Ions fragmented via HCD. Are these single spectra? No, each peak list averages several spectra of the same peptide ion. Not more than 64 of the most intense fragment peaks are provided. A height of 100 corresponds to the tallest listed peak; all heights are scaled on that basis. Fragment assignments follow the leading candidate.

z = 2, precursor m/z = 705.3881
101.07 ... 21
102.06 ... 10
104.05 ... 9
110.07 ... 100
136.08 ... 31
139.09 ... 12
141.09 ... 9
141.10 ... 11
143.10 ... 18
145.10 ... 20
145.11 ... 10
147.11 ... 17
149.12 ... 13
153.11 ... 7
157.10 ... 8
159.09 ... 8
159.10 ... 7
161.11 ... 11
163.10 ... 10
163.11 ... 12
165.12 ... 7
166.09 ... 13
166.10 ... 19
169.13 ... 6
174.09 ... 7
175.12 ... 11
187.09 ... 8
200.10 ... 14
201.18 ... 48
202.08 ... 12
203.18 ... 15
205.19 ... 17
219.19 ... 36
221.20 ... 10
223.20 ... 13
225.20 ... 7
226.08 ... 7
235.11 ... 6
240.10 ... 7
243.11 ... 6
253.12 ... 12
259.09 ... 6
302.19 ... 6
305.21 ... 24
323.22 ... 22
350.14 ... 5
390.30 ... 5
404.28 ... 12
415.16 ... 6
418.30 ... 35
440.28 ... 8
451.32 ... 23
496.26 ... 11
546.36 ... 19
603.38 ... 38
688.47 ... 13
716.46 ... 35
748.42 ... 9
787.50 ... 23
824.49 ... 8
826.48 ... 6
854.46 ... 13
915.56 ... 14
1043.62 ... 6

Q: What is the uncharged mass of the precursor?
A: 1408.762 Da, from (m/z − 1.00728) × 2.

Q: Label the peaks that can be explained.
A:
| m/z | ion |
|---|---|
| 603.38 | b3 |
| 716.46 | b4 |
| 418.30 | b1 |
| 305.21 | cleaved tag |
| 787.50 | b5 |
| 101.07 | immonium Q |
| 546.36 | b2 |
| 915.56 | b6 |
| 166.09 | y1 |
| 688.47 | a4 |
| 253.12 | y2 |
| 235.11 | y2-H2O |
| 1043.62 | b7 |
| 390.30 | a1 |
| 350.14 | y3-NH3 |

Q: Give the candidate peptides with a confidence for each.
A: (itraq8)-LQGIAQQNSF (near certain)

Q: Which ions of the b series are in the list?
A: b1, b2, b3, b4, b5, b6 and b7.

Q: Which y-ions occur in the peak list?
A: y1 and y2.

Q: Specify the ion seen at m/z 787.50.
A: The peak at m/z 787.50 is b5: the first 5 residues (LQGIA), charge 1+.

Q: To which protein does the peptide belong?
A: Glutamate decarboxylase alpha (gadA, P69908), residues 454 to 463; it is shared, with other genes numbering 1.